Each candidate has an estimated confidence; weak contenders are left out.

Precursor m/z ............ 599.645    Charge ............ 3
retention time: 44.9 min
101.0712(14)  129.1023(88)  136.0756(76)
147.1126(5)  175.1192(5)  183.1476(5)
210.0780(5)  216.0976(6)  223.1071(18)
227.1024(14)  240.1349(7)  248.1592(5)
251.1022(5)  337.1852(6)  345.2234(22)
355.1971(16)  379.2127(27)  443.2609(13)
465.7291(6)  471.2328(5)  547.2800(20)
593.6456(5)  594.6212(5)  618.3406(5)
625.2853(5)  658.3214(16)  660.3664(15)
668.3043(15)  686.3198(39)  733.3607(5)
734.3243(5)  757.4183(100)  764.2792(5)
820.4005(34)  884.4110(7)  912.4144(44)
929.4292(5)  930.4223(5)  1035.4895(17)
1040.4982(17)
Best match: REGQAGSPEKPLSDLGR (very high, 99%)
Monoisotopic mass: 1795.9177 Da
Bond coverage: 8 of 16
Precursor neutral mass: 1795.913 Da
Assignments: 101.0712 Imm-Q | 175.1192 y1 | 216.0976 AGS internal | 227.1024 PE internal | 337.1852 PEK-H2O internal | 345.2234 y3 | 355.1971 PEK internal | 379.2127 y7^2 | 443.2609 y8^2 | 471.2328 b4 | 547.2800 y5 | 593.6456 p-H2O^3 | 658.3214 a7 | 660.3664 y6 | 668.3043 b7-H2O | 686.3198 b7 | 757.4183 y7 | 912.4144 b9

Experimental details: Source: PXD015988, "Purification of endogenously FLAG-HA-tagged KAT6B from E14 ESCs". The sample was taken from Mus musculus. The protein sample was treated with trypsin for digestion. Fragmentation by HCD; spectra measured on Orbitrap Fusion Lumos.